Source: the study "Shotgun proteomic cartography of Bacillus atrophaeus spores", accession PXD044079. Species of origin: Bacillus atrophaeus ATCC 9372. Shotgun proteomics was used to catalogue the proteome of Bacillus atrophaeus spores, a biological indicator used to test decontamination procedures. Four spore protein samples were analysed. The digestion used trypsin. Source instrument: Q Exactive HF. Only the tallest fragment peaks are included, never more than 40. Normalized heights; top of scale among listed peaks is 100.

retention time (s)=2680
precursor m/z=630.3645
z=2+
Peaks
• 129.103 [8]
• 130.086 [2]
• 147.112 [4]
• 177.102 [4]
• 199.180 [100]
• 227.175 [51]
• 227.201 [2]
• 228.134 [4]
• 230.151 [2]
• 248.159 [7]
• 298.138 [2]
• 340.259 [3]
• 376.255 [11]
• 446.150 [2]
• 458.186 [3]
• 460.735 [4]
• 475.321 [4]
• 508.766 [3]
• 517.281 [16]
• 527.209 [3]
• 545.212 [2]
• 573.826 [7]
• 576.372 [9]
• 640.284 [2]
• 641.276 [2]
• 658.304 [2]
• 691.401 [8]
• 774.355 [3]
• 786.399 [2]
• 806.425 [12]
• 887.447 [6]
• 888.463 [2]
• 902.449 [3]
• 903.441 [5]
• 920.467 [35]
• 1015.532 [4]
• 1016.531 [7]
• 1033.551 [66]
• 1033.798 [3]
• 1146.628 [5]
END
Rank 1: IILNDDTVKTK
Assignment confidence: very high
Explained intensity: 92%
Backbone bonds with an ion: 10 of 10
Protein's organism: Bacillus atrophaeus
Observed mass: 1258.714 Da
Stretches of unproven order: none
Interpreted peaks: [(147.112, "y1 +K"), (248.159, "y2 +T"), (376.255, "y3 +K"), (475.321, "y4 +V"), (576.372, "y5 +T"), (691.401, "y6 +D"), (806.425, "y7 +D"), (920.467, "y8 +N"), (460.735, "y8++"), (1033.551, "y9 +L"), (517.281, "y9++"), (1146.628, "y10 +I"), (573.826, "y10++"), (227.175, "b2 +II"), (340.259, "b3 +L"), (129.103, "y1-H2O"), (130.086, "y1-NH3"), (230.151, "y2-H2O"), (902.449, "y8-H2O"), (903.441, "y8-NH3"), (1015.532, "y9-H2O"), (1016.531, "y9-NH3"), (508.766, "y9-NH3++"), (199.180, "a2"), (228.134, "int. LN"), (446.150, "int. NDDT"), (458.186, "int. LNDD")]